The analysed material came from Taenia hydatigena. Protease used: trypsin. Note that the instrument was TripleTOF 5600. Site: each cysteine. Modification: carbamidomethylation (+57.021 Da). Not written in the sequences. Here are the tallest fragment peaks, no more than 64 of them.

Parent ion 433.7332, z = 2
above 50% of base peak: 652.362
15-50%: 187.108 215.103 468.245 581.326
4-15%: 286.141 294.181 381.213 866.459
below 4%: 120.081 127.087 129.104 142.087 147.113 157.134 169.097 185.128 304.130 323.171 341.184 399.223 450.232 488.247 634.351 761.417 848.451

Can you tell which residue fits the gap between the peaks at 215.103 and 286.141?
The gap comes to 71.038. The residue that fits is alanine (A), residue mass 71.037.

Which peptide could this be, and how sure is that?
1) DVALSSFK [very high, 99%]

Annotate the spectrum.
120.081: imm F, 129.104: y1-H2O+, 147.113: y1+, 157.134: int AL-CO, 185.128: int AL, 187.108: a2+, 215.103: b2+, 286.141: b3+, 294.181: y2+, 381.213: y3+, 399.223: b4+, 450.232: y4-H2O+, 468.245: y4+, 581.326: y5+, 634.351: y6-H2O+, 652.362: y6+, 866.459: precursor+